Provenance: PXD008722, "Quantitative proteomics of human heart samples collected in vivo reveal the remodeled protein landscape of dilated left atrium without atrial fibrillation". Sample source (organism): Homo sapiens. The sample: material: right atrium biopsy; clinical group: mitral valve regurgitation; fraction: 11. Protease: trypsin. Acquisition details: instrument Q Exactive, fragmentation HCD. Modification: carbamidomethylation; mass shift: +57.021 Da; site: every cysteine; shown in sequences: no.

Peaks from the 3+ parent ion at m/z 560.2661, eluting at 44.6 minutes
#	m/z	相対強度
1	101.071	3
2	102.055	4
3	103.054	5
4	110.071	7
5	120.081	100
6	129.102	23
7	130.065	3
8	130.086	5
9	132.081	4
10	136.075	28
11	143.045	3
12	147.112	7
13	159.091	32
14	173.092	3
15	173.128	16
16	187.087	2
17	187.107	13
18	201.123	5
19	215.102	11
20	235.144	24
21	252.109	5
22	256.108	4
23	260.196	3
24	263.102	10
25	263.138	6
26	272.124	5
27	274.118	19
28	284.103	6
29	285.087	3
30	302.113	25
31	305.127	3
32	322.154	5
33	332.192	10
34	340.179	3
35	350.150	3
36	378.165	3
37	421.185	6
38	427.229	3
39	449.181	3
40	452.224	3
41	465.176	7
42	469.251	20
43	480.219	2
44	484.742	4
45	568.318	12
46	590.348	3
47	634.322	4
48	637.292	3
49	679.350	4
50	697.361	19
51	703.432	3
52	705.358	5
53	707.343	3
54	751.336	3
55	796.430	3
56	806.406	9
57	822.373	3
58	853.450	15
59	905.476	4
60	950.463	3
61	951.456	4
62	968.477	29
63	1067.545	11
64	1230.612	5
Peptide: FN[Deamidated]WYVDGVEVHNAK
Confidence in the match: 98%
PTMs: deamidation on N2
Calculated mass: 1677.7787 Da
Error: -1.3 ppm
Explained intensity: 84%
Observed mass: 1677.776 Da
Order taken from the database: F1-N2, N12-A13
Fragment annotation:
147.112	y1
332.192	y3
469.251	y4
568.318	y5
697.361	y6
796.430	y7
853.450	y8
427.229	y8²⁺
968.477	y9
484.742	y9²⁺
1067.545	y10
1230.612	y11
263.102	b2
449.181	b3
129.102	y1-H2O
130.086	y1-NH3
201.123	y2-NH3
452.224	y4-NH3
679.350	y6-H2O
340.179	y6-H2O²⁺
950.463	y9-H2O
951.456	y9-NH3
421.185	a3
187.107	int. VD-CO
215.102	int. VD
235.144	int. YV-CO
252.109	int. HN
263.138	int. YV
272.124	int. VDG
274.118	int. N[Deamidated]W-CO
302.113	int. N[Deamidated]W
322.154	int. WY-CO
350.150	int. WY
378.165	int. YVD
465.176	int. N[Deamidated]WY
480.219	int. EVHN
102.055	imm(E)
110.071	imm(H)
120.081	imm(F)
136.075	imm(Y)
159.091	imm(W)